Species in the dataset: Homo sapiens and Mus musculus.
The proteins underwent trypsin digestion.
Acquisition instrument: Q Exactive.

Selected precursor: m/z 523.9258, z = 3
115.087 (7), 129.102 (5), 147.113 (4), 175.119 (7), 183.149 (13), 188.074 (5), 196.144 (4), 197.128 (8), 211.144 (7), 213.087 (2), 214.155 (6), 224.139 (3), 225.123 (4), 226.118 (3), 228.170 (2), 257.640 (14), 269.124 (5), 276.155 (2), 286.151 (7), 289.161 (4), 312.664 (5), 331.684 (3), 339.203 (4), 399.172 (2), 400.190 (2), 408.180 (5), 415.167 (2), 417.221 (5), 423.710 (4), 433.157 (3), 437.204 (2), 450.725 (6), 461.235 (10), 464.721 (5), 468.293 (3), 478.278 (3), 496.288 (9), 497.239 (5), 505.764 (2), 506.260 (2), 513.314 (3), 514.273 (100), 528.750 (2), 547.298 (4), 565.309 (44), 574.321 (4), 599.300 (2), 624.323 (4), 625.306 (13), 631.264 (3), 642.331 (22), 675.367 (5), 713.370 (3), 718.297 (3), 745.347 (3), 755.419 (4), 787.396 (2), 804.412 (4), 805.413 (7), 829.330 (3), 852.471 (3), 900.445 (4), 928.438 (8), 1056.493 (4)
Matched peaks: none made
Match: unassigned